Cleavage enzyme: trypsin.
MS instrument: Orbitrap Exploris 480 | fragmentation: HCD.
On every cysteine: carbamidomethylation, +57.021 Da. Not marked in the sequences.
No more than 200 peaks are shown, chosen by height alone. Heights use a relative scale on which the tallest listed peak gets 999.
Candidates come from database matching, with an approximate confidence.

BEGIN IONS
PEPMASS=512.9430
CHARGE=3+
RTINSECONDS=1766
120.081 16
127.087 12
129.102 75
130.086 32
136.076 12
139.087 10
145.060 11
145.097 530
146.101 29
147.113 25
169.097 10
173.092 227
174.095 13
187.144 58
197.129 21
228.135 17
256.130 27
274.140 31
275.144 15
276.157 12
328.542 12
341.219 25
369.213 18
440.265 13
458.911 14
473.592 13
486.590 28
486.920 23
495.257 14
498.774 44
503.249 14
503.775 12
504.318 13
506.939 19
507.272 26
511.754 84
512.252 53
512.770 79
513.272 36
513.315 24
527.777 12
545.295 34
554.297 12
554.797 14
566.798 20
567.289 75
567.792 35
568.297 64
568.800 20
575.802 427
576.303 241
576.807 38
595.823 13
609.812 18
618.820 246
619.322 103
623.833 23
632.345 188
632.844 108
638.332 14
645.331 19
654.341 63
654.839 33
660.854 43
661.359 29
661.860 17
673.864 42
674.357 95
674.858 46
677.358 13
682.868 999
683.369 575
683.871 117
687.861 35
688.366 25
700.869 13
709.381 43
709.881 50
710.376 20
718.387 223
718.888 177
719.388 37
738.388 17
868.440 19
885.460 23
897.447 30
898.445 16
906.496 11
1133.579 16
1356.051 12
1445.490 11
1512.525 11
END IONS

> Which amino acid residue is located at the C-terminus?
Lysine, i.e. K.

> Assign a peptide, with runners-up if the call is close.
#1 TATLPRGYGSTREK | very strong, 99%

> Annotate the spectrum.
y1-H2O (129.102) | y1-NH3 (130.086) | imm. Y (136.076) | internal GS (145.060) | a2 (145.097) | a2 M+1 (146.101) | y1 (147.113) | b2 (173.092) | b2 M+1 (174.095) | b3-H2O (256.130) | b3 (274.140) | y2 (276.157) | b4-H2O (369.213) | p-H2O^3 (506.939) | p-NH3^3 (507.272) | y10-H2O^2 (566.798) | y10-NH3^2 (567.289) | y10-NH3^2 M+1 (567.792) | y10^2 (575.802) | y10^2 M+1 (576.303) | y10^2 M+2 (576.807) | y11-NH3^2 (623.833) | y11^2 (632.345) | y11^2 M+1 (632.844) | y12-H2O^2 (673.864) | y12-NH3^2 (674.357) | y12-NH3^2 M+1 (674.858) | y6 (677.358) | y12^2 (682.868) | y12^2 M+1 (683.369) | y12^2 M+2 (683.871) | y13-H2O^2 (709.381) | y13-H2O^2 M+1 (709.881) | y13-H2O^2 M+2 (710.376) | y13^2 (718.387) | y13^2 M+1 (718.888) | y13^2 M+2 (719.388) | y8 (897.447) | y8 M+1 (898.445) | y10-NH3 (1133.579)

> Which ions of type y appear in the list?
y1, y2, y6, y8, y10, y11, y12 and y13.

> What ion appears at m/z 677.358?
m/z 677.358 is identified as y6, representing the last 6 residues (GSTREK), charge 1+.

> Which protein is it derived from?
Protein enabled (LOC113505047, A0A7E5WRE6), residues 19 to 32; the same sequence is also encoded elsewhere (other genes: 1).

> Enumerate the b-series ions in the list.
b2 and b3.